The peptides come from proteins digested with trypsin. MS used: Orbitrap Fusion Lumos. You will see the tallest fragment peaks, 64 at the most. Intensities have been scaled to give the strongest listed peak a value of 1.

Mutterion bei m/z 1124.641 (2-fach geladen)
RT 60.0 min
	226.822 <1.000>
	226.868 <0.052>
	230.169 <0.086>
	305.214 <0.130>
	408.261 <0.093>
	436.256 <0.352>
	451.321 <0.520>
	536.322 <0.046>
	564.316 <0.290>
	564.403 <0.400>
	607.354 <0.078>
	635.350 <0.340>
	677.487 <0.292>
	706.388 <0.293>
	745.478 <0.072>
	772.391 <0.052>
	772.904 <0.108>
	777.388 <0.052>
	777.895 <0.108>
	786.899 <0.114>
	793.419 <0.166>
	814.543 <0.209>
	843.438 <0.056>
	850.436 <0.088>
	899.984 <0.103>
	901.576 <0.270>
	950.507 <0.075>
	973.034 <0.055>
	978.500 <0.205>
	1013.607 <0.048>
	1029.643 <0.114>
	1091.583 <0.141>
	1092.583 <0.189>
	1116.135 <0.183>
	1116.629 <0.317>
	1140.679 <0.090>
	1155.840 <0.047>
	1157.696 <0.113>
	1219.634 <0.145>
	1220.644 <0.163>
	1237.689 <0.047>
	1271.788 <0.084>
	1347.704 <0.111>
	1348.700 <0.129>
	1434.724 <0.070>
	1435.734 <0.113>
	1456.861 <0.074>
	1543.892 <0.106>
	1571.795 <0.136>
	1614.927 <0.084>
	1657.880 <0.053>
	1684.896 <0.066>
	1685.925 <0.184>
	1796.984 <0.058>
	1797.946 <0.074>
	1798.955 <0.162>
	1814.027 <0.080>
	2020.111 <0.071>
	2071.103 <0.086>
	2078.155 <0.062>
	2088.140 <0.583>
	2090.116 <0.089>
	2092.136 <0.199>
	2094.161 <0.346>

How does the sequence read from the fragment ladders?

With m/z 1124.641 and charge 2+, the precursor has a neutral mass of 2247.267 Da.

For the y series, read from the C-terminus and start from water plus a proton (19.018):
y1 451.321: +432.303 = K(+304.21)
y2 564.403: +113.082 = L/I
y3 677.487: +113.084 = L/I
y4 814.543: +137.056 = H
y5 901.576: +87.033 = S
y6 1029.643: +128.067 = Q
y7 1157.696: +128.053 = Q
From: last y ion; to: whole peptide (MH+); difference: 1090.58 = an open gap

The b series is read from the N-terminus and starts from a proton (1.007):
b1 436.256: +435.249 = M with the terminal +304.21
b2 564.316: +128.060 = Q
b3 635.350: +71.034 = A
b4 706.388: +71.038 = A
b5 793.419: +87.031 = S
b6 850.436: +57.017 = G
b7 978.500: +128.064 = Q
b8 1091.583: +113.083 = L/I
b9 1219.634: +128.051 = Q
b10 1347.704: +128.070 = Q
b11 1434.724: +87.020 = S
b12 1571.795: +137.071 = H
b13 1684.896: +113.101 = L/I
The whole peptide (MH+ - H2O) lies 545.37 above the last b ion, matching possibly K(+304.21) + L/I (order not shown)

The matched peptide reads [TMTpro]-MQAASGQLQQSHLLK[TMTpro] and has a calculated mass of 2247.265 Da. The masses do not tell L from I, so that choice is not read from the ladders.

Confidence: 0.99
Fragment matches: 305.21 is tag ion; 408.26 is a1; 436.26 is b1; 451.32 is y1; 536.32 is a2; 564.32 is b2; 564.40 is y2; 607.35 is a3; 635.35 is b3; 677.49 is y3; 706.39 is b4; 777.39 is b12-H2O++; 777.90 is b12-NH3++; 793.42 is b5; 814.54 is y4; 850.44 is b6; 901.58 is y5; 950.51 is a7; 978.50 is b7; 1029.64 is y6; 1091.58 is b8; 1092.58 is b8 iso1; 1116.14 is parent-NH3++; 1116.63 is parent-NH3++ iso1; 1140.68 is y7-NH3; 1157.70 is y7; 1219.63 is b9; 1220.64 is b9 iso1; 1347.70 is b10; 1348.70 is b10 iso1; 1434.72 is b11; 1435.73 is b11 iso1; 1571.80 is b12; 1684.90 is b13; 1797.95 is b14